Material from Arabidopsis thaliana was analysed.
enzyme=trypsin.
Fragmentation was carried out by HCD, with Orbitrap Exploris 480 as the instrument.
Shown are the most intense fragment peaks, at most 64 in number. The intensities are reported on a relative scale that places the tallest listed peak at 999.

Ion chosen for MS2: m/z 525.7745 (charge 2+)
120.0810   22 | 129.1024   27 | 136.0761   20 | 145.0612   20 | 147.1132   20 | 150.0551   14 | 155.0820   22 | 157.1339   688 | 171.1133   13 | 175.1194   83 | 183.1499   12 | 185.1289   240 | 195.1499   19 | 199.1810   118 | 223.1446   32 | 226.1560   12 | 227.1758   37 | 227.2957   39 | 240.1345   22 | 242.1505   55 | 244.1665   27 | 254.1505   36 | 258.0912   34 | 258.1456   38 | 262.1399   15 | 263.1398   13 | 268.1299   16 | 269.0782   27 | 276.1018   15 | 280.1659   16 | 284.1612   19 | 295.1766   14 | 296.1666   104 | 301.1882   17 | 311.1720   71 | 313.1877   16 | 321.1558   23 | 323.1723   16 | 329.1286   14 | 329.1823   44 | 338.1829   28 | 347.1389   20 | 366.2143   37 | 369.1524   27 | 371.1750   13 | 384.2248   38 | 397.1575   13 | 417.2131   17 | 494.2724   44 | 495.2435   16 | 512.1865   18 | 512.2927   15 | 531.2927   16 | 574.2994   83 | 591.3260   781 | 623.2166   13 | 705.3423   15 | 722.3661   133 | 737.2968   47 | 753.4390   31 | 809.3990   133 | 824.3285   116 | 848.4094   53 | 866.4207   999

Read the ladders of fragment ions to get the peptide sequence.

Precursor m/z 525.7745, charge 2+, neutral mass 1049.534 Da.

With water plus a proton (19.018) as the starting point, the y ladder from the C-terminus reads:
y1 175.1194: +156.1016 = R
y2 338.1829: +163.0635 = Y
y ion 494.2724: +156.0895 = a gap, perhaps R, or G + V
y ion 591.3260: +97.0536 = P
y ion 722.3661: +131.0401 = M
y ion 809.3990: +87.0329 = S
y ion 866.4207: +57.0217 = G
Mass difference, last y ion to MH+: 184.12 = a gap, perhaps A + L/I

The b ions, taken from the N-terminus, build up from a proton (1.007):
b2 185.1289: +184.1216 = a gap, perhaps A + L/I
b3 242.1505: +57.0216 = G
b4 329.1823: +87.0318 = S

These steps get as far as [184.1216 Da]GSMP[156.0895 Da]YR, leaving the gaps open.

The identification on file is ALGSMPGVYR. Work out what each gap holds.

AL weighs 184.121, for the gap of 184.1216.
GV weighs 156.090, for the gap of 156.0895.
Calculated mass 1049.533 Da; observed 1049.534 Da.

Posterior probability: 99%
Fragment assignments:
175.1194	y1
338.1829	y2
494.2724	y4
591.3260	y5
296.1666	y5 2+
722.3661	y6
809.3990	y7
866.4207	y8
185.1289	b2
242.1505	b3
329.1823	b4
321.1558	y2-NH3
574.2994	y5-NH3
705.3423	y6-NH3
848.4094	y8-H2O
311.1720	b4-H2O
157.1339	a2
301.1882	a4
145.0612	internal-GS
155.0820	internal-PG
171.1133	internal-LG
240.1345	internal-LGS-H2O
254.1505	internal-PGV
258.0912	internal-GSM-H2O
258.1456	internal-LGS
263.1398	internal-VY
276.1018	internal-GSM
417.2131	internal-PGVY
136.0761	imm Y